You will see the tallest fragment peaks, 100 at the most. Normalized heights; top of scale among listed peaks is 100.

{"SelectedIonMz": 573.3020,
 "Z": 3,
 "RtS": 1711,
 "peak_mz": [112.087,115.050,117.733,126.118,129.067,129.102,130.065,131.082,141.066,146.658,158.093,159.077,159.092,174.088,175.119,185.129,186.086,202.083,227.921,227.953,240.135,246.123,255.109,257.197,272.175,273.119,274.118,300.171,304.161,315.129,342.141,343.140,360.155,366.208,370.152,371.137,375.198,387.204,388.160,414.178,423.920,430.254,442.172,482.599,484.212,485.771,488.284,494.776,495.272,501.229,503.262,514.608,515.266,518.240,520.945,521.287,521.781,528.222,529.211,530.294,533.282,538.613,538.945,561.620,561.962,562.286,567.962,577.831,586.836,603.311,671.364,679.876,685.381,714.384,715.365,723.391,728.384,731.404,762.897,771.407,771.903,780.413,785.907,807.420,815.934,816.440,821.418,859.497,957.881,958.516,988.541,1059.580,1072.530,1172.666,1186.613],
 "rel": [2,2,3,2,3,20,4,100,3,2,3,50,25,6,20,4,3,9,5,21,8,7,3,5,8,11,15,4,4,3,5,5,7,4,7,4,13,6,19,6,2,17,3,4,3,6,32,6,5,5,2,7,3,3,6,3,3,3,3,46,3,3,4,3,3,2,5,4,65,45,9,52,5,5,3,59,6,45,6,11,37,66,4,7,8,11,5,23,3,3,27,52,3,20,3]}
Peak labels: y1 +R at 175.12; y2 +E at 304.16; y3 +A at 375.20; y4 +I at 488.28; y5 +D at 603.31; y6 +K at 731.40; y6++ at 366.21; y7 +K at 859.50; y7++ at 430.25; y8 +E at 988.54; y8++ at 494.78; y9 +A at 1059.58; y9++ at 530.29; y10 +L at 1172.67; y10++ at 586.84; y11++ +W at 679.88; y12++ +S at 723.39; y12+++ at 482.60; y13++ +N at 780.41; y14++ +A at 815.93; b2 +SA at 159.08; b3 +N at 273.12; b4 +S at 360.16; y1-NH3 at 158.09; y6-NH3 at 714.38; y8-H2O++ at 485.77; y9-H2O++ at 521.29; y9-NH3++ at 521.78; y10-H2O++ at 577.83; y11-NH3++ at 671.36; y13-H2O++ at 771.41; y13-NH3++ at 771.90; y14-NH3++ at 807.42; b2-H2O at 141.07; b3-H2O at 255.11; b4-H2O at 342.14; b5-H2O at 528.22; a2 at 131.08; NS-CO internal at 174.09; LA internal at 185.13; AN internal at 186.09; NS internal at 202.08; SW-CO internal at 246.12; KK internal at 257.20; WL-CO internal at 272.18; SW internal at 274.12; WL internal at 300.17; NSW-H2O internal at 370.15; SWL internal at 387.20; NSW internal at 388.16; Imm-R-NH3 at 112.09; Imm-W at 159.09; y14++ M+1 at 816.44
Likeliest peptide: SANSWLAEKKDIAER, 99%
Elemental formula: C74H120N22O25; Theoretical neutral mass: 1716.8795 Da; Share of listed intensity explained: 84%; Precursor neutral mass: 1716.884 Da; Stretches of unproven order: none

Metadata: Species listed for the study: Mus musculus and Heterocephalus glaber. Tissue homogenized in RIPA, SDS-PAGE, gel bands (22-65 kDa) excised, reduced, alkylated, trypsin digested, StageTip cleanup; nanoLC C18 on Orbitrap Exploris 480 with FAIMS (-40/-60 V), DDA top 12. Experimental condition: extract: in-gel tryptic digest. The peptides come from proteins digested with trypsin. Instrument: Orbitrap Exploris 480; fragmentation: HCD.